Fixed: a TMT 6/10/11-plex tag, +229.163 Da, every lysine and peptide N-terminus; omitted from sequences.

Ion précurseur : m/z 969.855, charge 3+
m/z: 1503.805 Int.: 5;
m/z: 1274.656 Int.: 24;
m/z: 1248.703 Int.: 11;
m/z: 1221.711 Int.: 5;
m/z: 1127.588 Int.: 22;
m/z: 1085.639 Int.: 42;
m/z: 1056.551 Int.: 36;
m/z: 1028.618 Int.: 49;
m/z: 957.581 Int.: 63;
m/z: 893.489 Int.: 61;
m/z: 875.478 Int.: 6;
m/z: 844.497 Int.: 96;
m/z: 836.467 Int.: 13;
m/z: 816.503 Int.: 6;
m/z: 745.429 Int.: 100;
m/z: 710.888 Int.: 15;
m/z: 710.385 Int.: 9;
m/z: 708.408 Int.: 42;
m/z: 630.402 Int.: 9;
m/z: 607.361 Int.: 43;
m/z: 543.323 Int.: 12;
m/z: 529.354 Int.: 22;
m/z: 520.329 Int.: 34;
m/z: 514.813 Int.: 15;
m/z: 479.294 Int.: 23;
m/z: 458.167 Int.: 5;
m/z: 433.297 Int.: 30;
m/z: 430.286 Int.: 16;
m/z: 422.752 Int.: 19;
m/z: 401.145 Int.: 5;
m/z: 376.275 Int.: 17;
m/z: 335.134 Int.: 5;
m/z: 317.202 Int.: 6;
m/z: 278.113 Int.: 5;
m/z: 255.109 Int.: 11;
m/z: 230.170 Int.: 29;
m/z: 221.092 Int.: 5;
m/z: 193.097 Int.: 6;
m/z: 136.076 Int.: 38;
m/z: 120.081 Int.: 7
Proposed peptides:
- SIVTDVLAGYNGTIFAYGQTSSGK (prob. 0.99)
Molecular formula: C125[13C]8H209N29[15N]2O41
Monoisotopic mass: 2906.5431 Da
Explained intensity: 87%
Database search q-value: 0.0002
Assigned peaks:
Imm-F: 120.081
Imm-Y: 136.076
internal-GY-CO: 193.097
internal-GY: 221.092
cleaved tag: 230.170
internal-YN: 278.113
b(1)+: 317.202
internal-GYN: 335.134
y(1)+: 376.275
b(2)+: 430.286
y(2)+: 433.297
y(3)+: 520.329
b(3)+: 529.354
y(4)+: 607.361
b(4)+: 630.402
y(5)+: 708.408
b(5)+: 745.429
a(6)+: 816.503
y(6)+: 836.467
b(6)+: 844.497
y(7)-H2O+: 875.478
y(7)+: 893.489
b(7)+: 957.581
b(8)+: 1028.618
y(8)+: 1056.551
b(9)+: 1085.639
y(9)+: 1127.588
b(10)+: 1248.703
y(10)+: 1274.656

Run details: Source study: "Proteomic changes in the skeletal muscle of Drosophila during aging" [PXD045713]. The sample was obtained from Drosophila melanogaster. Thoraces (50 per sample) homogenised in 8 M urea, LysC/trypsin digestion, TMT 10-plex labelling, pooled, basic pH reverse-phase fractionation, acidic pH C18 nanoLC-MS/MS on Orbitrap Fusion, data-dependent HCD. Recorded for this sample: run type: fraction series; strain: w1118; material: thorax (skeletal muscle), male; mixed conditions: age 1 week and 8 weeks; fraction: 14. Proteins were subjected to digestion with trypsin. Fragmentation by HCD; spectra measured on Orbitrap Fusion.